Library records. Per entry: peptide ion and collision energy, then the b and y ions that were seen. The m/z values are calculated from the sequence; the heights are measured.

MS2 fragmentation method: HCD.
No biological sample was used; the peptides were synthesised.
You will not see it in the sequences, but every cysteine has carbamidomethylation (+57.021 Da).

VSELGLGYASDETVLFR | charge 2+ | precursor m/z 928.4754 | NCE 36
175.1190 [20.9%] [y1], 187.1077 [10.1%] [b2], 316.1503 [11.4%] [b3], 322.1874 [11.0%] [y2], 429.2344 [2.0%] [b4],
435.2714 [11.9%] [y3], 486.2558 [2.9%] [b5], 534.3398 [6.0%] [y4], 635.3875 [18.1%] [y5], 656.3614 [1.3%] [b7],
764.4301 [41.6%] [y6], 879.4570 [10.1%] [y7], 966.4891 [31.4%] [y8], 1037.5262 [49.9%] [y9], 1200.5895 [34.0%] [y10],
1257.6110 [100.0%] [y11], 1370.6951 [19.7%] [y12], 1427.7166 [48.5%] [y13], 1540.8005 [7.0%] [y14]

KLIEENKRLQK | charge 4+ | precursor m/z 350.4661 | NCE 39
147.1128 [73.1%] [y1], 242.1863 [41.8%] [b2], 272.6819 [12.2%] [y4^2], 275.1714 [12.6%] [y2], 355.2704 [23.6%] [b3],
388.2554 [13.4%] [y3], 393.7509 [18.0%] [y6^2], 458.2722 [12.3%] [y7^2], 544.3566 [100.0%] [y4], 672.4515 [58.0%] [y5],
786.4944 [61.6%] [y6], 915.5370 [40.8%] [y7], 1044.5796 [24.1%] [y8]

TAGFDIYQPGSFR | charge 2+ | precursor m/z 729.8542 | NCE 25
173.0921 [14.5%] [b2], 175.1190 [2.1%] [y1], 230.1135 [14.9%] [b3], 322.1874 [2.9%] [y2], 377.1819 [8.4%] [b4],
409.2194 [1.9%] [y3], 427.7114 [0.3%] [y7^2], 466.2408 [3.0%] [y4], 484.2534 [0.9%] [y8^2], 492.2089 [18.8%] [b5],
541.7669 [0.7%] [y9^2], 563.2936 [100.0%] [y5], 605.2930 [15.4%] [b6], 615.3011 [2.2%] [y10^2], 643.8118 [5.2%] [y11^2],
679.3304 [2.9%] [y12^2], 691.3522 [35.0%] [y6], 768.3563 [7.1%] [b7], 854.4155 [80.2%] [y7], 896.4149 [14.2%] [b8],
967.4996 [21.4%] [y8], 993.4677 [0.3%] [b9], 1082.5265 [36.9%] [y9], 1137.5211 [0.3%] [b11], 1229.5950 [4.1%] [y10],
1286.6165 [14.6%] [y11], 1357.6536 [0.3%] [y12]

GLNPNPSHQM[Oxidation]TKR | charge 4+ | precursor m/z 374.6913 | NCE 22
171.1128 [22.0%] [b2], 175.1190 [5.3%] [y1], 285.1557 [3.9%] [b3], 334.1713 [5.8%] [y8^3], 340.1814 [3.6%] [y5^2],
372.1856 [7.2%] [y9^3], 404.5365 [100.0%] [y10^3], 408.7109 [8.3%] [y6^2], 442.5508 [36.3%] [y11^3], 452.2269 [7.2%] [y7^2],
500.7533 [77.3%] [y8^2], 557.7747 [22.7%] [y9^2], 606.3011 [5.8%] [y10^2]

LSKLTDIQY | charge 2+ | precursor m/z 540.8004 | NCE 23
182.0812 [100.0%] [y1], 201.1234 [12.9%] [b2], 310.1397 [35.4%] [y2], 329.2183 [5.7%] [b3], 329.6921 [2.7%] [b6^2],
386.2342 [13.8%] [b7^2], 423.2238 [4.6%] [y3], 442.3024 [8.6%] [b4], 450.2635 [68.0%] [b8^2], 538.2507 [5.3%] [y4],
543.3501 [18.7%] [b5], 639.2985 [3.4%] [y5], 658.3770 [34.8%] [b6], 752.3825 [3.3%] [y6], 771.4611 [67.9%] [b7],
880.4775 [16.0%] [y7], 899.5197 [69.5%] [b8], 967.5095 [11.3%] [y8]

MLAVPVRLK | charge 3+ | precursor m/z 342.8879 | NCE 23
147.1128 [1.7%] [y1], 245.1318 [8.5%] [b2], 260.1969 [0.3%] [y2], 306.7132 [93.1%] [y5^2], 316.1689 [1.8%] [b3],
356.2474 [12.6%] [y6^2], 391.7660 [9.9%] [y7^2], 415.2374 [0.6%] [b4], 416.2980 [2.8%] [y3], 448.3080 [13.3%] [y8^2],
515.3664 [4.5%] [y4], 612.4191 [100.0%] [y5], 711.4875 [7.4%] [y6], 782.5247 [4.6%] [y7]

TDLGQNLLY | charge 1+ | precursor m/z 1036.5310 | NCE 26
182.0812 [0.4%] [y1], 217.0819 [1.4%] [b2], 295.1652 [3.0%] [y2], 330.1660 [6.1%] [b3], 387.1874 [3.3%] [b4],
408.2493 [0.4%] [y3], 515.2460 [17.6%] [b5], 522.2922 [2.5%] [y4], 629.2889 [29.2%] [b6], 650.3508 [2.8%] [y5],
742.3730 [100.0%] [b7], 855.4570 [44.4%] [b8]

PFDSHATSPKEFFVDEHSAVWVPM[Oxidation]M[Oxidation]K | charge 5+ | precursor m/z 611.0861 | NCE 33
147.1128 [11.5%] [y1], 221.0954 [53.9%] [y3^2], 245.1284 [7.9%] [b2], 269.6218 [18.8%] [y4^2], 292.6268 [9.0%] [b5^2],
294.1482 [11.5%] [y2], 328.1454 [3.9%] [b6^2], 360.1554 [7.6%] [b3], 422.1852 [3.4%] [b8^2], 441.1836 [4.8%] [y3],
447.1874 [2.8%] [b4], 448.8788 [4.1%] [b12^3], 497.2484 [3.1%] [y8^2], 534.7591 [4.0%] [b10^2], 538.2364 [100.0%] [y4],
569.2667 [4.6%] [b15^3], 584.2463 [7.8%] [b5], 599.2804 [7.5%] [b11^2], 612.2809 [3.7%] [b16^3], 637.3048 [10.4%] [y5],
655.2834 [5.8%] [b6], 657.9672 [13.1%] [b17^3], 672.8146 [5.9%] [b12^2], 686.9779 [22.9%] [b18^3], 710.6570 [22.5%] [b19^3],
743.6797 [8.7%] [b20^3], 746.3488 [9.0%] [b13^2], 795.8830 [5.1%] [b14^2], 823.3923 [6.5%] [y21^3], 843.3632 [6.4%] [b8],
853.3965 [10.9%] [b15^2], 917.9178 [5.5%] [b16^2], 1065.4818 [5.5%] [b19^2], 1115.0160 [4.0%] [b20^2]

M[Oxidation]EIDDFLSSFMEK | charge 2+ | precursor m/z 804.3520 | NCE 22
147.1128 [18.2%] [y1], 276.1554 [18.5%] [y2], 277.0853 [60.7%] [b2], 390.1693 [67.1%] [b3], 407.1959 [16.6%] [y3],
505.1963 [20.6%] [b4], 554.2643 [11.4%] [y4], 620.2232 [16.8%] [b5], 641.2963 [23.0%] [y5], 728.3284 [53.7%] [y6],
767.2916 [23.8%] [b6], 841.4124 [36.9%] [y7], 880.3757 [21.7%] [b7], 988.4808 [24.4%] [y8], 1103.5078 [24.9%] [y9],
1218.5347 [100.0%] [y10], 1331.6188 [53.5%] [y11], 1461.5912 [8.2%] [b12]

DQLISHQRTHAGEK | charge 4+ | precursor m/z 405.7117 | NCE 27
147.1128 [7.4%] [y1], 202.6106 [1.2%] [y4^2], 244.0928 [26.5%] [b2], 271.1401 [0.9%] [y5^2], 276.1554 [1.0%] [y2],
309.4983 [1.1%] [y8^3], 333.1768 [5.5%] [y3], 355.1846 [11.3%] [y9^3], 357.1768 [2.4%] [b3], 384.1953 [56.5%] [y10^3],
399.7145 [2.7%] [y7^2], 404.2140 [6.6%] [y4], 406.2109 [1.1%] [b10^3], 421.8899 [53.4%] [y11^3], 459.5846 [43.3%] [y12^3],
463.7438 [14.5%] [y8^2], 489.7594 [0.4%] [b8^2], 502.2708 [0.5%] [y13^3], 532.2732 [17.5%] [y9^2], 541.2729 [1.4%] [y5],
575.7892 [100.0%] [y10^2], 632.3312 [21.0%] [y11^2], 642.3206 [1.3%] [y6], 688.8733 [0.5%] [y12^2], 694.3519 [0.7%] [b6],
798.4217 [0.7%] [y7], 926.4802 [1.2%] [y8]